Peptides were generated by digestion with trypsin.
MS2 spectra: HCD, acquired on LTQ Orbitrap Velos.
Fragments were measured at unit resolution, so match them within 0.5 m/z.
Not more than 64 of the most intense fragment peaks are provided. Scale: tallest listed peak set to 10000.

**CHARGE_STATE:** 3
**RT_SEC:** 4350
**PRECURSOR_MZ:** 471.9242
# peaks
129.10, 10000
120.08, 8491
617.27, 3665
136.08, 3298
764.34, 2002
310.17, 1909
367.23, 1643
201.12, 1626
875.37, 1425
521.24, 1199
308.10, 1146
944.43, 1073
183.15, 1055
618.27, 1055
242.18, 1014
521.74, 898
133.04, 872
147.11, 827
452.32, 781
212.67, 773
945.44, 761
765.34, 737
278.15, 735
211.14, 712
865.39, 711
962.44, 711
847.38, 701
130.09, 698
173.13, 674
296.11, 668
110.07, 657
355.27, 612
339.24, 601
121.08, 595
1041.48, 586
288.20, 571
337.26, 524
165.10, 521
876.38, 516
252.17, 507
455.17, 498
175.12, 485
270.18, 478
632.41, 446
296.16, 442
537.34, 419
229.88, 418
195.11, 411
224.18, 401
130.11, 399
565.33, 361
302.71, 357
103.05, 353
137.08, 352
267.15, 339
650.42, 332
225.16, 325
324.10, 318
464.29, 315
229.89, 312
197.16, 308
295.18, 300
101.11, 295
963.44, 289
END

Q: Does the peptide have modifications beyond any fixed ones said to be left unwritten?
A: No, nothing to report.

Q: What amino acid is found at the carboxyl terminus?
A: K, that is, lysine.

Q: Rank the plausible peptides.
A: IAGLPDLTFMHAK (confidence 99%)

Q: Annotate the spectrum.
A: {"129.10": "y1-H2O", "120.08": "immonium F", "201.12": "y2-NH3", "521.24": "y9-H2O++ or b10-H2O++", "944.43": "y8-H2O", "242.18": "b3", "147.11": "y1", "452.32": "b5", "945.44": "y8-H2O isotope", "962.44": "y8", "847.38": "y7", "110.07": "immonium H", "224.18": "b3-H2O", "963.44": "y8 isotope"}